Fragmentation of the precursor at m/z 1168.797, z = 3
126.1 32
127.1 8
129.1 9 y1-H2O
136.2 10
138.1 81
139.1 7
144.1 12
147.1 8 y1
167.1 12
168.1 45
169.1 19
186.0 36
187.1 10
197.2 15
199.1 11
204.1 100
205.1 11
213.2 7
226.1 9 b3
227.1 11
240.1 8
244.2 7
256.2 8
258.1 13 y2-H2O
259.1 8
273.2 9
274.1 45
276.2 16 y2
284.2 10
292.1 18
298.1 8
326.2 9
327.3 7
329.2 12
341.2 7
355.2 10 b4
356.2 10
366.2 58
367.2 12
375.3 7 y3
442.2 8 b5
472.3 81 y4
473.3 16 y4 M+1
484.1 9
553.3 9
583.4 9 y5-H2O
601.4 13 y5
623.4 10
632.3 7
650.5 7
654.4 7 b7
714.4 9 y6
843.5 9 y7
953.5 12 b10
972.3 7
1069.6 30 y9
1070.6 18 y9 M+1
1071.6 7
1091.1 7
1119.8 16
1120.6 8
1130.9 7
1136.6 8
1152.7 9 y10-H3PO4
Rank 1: GPAESPDEGIT[Phospho]TTEGEGEC[Carbamidomethyl]EQT[Phospho]PEELEPVEK
Confidence: 0.30
Alternatives: GPAESPDEGITT[Phospho]TEGEGEC[Carbamidomethyl]EQT[Phospho]PEELEPVEK [0.30]; GPAESPDEGITTT[Phospho]EGEGEC[Carbamidomethyl]EQT[Phospho]PEELEPVEK [0.25]; GPAES[Phospho]PDEGITTTEGEGEC[Carbamidomethyl]EQT[Phospho]PEELEPVEK [0.05]
The doubt is over which residue is modified.
From protein: Microtubule-associated protein 1B (MAP1B, P46821) | Location: 887-917 | Precursor neutral mass: 3503.369 Da

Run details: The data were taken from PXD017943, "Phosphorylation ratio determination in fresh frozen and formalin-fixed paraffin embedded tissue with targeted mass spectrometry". Organism: Homo sapiens. The sample: material: fresh frozen brain tissue; clinical group: normal brain. Measurements were performed with Orbitrap Fusion Lumos as the instrument. Fragment masses are of low resolution, good to about 0.5 m/z.